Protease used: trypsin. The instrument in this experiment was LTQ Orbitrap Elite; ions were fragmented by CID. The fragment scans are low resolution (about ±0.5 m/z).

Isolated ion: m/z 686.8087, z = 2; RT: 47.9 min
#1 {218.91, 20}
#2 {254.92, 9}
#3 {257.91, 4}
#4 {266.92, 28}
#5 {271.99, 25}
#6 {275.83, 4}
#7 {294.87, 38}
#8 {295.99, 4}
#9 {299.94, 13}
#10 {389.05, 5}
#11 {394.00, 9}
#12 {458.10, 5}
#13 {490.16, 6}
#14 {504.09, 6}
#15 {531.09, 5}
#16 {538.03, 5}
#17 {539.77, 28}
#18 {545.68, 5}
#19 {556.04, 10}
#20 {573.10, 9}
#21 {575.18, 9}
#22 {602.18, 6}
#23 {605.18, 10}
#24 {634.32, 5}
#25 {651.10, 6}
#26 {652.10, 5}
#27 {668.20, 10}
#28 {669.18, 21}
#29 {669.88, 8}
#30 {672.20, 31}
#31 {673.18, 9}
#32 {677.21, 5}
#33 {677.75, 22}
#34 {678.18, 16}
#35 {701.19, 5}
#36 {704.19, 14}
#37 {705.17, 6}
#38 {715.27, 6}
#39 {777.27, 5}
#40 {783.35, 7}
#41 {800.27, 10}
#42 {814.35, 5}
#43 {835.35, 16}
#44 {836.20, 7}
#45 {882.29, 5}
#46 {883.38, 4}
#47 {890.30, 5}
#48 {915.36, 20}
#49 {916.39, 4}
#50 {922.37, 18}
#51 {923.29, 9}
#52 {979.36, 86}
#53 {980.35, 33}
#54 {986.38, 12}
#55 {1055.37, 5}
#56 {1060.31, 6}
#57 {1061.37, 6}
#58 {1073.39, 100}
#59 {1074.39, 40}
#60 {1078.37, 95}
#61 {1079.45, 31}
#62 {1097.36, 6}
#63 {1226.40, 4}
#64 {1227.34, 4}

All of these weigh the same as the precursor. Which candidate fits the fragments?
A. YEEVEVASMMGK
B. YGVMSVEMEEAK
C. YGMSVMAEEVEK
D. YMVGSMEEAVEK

Answer: D
The matched b and y ions number 2 for A, 5 for B, 9 for C and 16 for D.

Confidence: secure
Fragment ions: a2+ = 266.92 | b2+ = 294.87 | b3+ = 394.00 | y9++ = 490.16 | b5+ = 538.03 | y10++ = 539.77 | y5+ = 575.18 | y11++ = 605.18 | b6-H2O+ = 651.10 | b6+ = 669.18 | precursor-H2O++ = 677.75 | y6+ = 704.19 | y6+ 13C = 705.17 | y7+ = 835.35 | y7+ 13C = 836.20 | y8+ = 922.37 | y8+ 13C = 923.29 | y9+ = 979.36 | y9+ 13C = 980.35 | y10+ = 1078.37 | y10+ 13C = 1079.45 | b10+ = 1097.36 | b11+ = 1226.40